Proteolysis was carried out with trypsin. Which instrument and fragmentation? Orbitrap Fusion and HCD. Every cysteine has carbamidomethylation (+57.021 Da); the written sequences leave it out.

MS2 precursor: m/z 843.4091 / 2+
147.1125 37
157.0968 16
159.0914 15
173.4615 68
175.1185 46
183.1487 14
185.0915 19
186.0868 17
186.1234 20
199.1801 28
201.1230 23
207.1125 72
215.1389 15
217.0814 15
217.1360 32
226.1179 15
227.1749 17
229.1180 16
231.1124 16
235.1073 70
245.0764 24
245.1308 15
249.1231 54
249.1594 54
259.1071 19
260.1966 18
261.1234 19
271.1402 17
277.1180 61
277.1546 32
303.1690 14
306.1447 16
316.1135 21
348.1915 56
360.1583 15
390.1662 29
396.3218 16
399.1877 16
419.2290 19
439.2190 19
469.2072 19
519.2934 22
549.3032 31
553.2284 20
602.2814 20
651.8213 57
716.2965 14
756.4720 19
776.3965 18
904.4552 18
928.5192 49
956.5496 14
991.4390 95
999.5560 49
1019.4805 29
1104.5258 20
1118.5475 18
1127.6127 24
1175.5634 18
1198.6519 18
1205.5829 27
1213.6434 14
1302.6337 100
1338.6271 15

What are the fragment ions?
147.1125 -> y1 | 439.2190 -> y3 | 602.2814 -> y4 | 991.4390 -> y7 | 1104.5258 -> y8 | 1175.5634 -> y9 | 1338.6271 -> y10 | 235.1073 -> b2 | 348.1915 -> b3 | 207.1125 -> a2 | 390.1662 -> internal PYE | 553.2284 -> internal PYEY | 716.2965 -> internal PYEYY

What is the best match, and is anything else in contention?
AYLYAIPYEYYEK
Reliability: high, 99%
Also possible: n/a
Likely co-fragmented peptide: MLDEAQAGDNIGALLR, charge 2, m/z 843.93; its peaks: 175.1185 -> y1 | 245.1308 -> b2 | 360.1583 -> b3 | 756.4720 -> y7 | 928.5192 -> y9 | 999.5560 -> y10 | 1127.6127 -> y11 | 1198.6519 -> y12